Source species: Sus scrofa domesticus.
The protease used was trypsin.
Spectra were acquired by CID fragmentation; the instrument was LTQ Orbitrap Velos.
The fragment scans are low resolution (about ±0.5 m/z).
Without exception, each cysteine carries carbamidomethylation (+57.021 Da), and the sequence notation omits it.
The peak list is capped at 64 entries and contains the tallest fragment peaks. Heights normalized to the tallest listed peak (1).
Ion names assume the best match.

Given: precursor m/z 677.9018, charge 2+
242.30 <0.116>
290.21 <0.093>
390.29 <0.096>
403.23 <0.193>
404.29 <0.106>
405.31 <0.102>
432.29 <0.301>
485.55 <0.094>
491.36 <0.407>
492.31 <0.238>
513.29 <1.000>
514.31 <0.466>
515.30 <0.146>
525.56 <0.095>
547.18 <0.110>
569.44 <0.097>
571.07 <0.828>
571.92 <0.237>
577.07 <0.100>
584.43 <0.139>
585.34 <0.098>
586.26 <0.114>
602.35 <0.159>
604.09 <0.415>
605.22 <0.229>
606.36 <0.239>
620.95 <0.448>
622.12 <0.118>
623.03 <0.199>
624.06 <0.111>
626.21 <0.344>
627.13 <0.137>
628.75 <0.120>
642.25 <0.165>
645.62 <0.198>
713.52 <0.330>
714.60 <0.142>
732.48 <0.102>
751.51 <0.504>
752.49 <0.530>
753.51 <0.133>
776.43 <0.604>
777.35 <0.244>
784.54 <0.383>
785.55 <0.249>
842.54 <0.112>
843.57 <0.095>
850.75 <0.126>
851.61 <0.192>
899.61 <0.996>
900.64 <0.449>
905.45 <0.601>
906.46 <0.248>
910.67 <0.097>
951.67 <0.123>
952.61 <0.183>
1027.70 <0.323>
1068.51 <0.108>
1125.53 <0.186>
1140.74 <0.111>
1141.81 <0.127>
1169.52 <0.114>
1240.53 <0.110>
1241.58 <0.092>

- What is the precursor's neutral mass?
  With 1.00728 as the proton mass, (m/z − 1.00728) × 2 = 1353.789 Da.

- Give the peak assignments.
  - 513.29: y5
- 626.21: y6
- 713.52: y7
- 784.54: y8
- 899.61: y9
- 1027.70: y10
- 1140.74: y11
- 571.07: y11(2+)
- 642.25: b6
- 842.54: b8
- 514.31: y5 13C
- 627.13: y6 13C
- 714.60: y7 13C
- 785.55: y8 13C
- 900.64: y9 13C

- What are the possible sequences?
  1. TILKDASLPALGR 90%

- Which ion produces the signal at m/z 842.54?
  It is b8 at m/z 842.54: the first 8 residues (TILKDASL), charge 1+.

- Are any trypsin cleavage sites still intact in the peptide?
  Missed sites: 1, after K4.